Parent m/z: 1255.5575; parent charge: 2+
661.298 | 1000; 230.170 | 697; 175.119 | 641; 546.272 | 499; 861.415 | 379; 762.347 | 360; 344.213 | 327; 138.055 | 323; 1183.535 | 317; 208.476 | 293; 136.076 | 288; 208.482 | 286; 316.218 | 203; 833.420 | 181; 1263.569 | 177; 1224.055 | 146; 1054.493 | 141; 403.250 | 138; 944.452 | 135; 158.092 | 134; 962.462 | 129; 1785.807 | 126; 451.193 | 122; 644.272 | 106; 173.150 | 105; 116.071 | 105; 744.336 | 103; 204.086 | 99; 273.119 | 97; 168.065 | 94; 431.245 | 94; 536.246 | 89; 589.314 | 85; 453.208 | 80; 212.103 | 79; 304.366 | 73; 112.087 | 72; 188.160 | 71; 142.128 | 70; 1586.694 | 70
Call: (tmt)-NSDDTVTWDEYNIQM(ox)YDR, probability 99%
Mods: a TMT 6/10/11-plex tag on the N-terminus and oxidation on M15
Theoretical neutral mass: 2509.0906 Da
Explained intensity: 76%
Cleavages seen: 10 of 17
From protein: Reticulocalbin-2 (RCN2, Q14257)
Residues: 112-129
Observed mass: 2509.100 Da
Marked peaks:
661.30  b_4
230.17  whole tag
175.12  y_1
546.27  b_3
861.42  b_6
762.35  b_5
344.21  b_1
1183.54  y_9-CH4SO
136.08  imm. Y
316.22  a_1
833.42  a_6
1263.57  b_9
1054.49  y_8-CH4SO
403.25  a_2
944.45  b_7-H2O
158.09  y_1-NH3
962.46  b_7
1785.81  y_14-CH4SO
644.27  b_4-NH3
744.34  b_5-H2O
273.12  y_2-NH3
431.25  b_2
536.25  y_4-CH4SO
453.21  y_3
112.09  imm. R-NH3

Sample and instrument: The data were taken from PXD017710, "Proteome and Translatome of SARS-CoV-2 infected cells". Organism of origin: Homo sapiens. Sample details: run type: fraction series; material: cells; fraction: 1. Digestion protease: trypsin. Fragmentation by HCD; spectra measured on Q Exactive HF.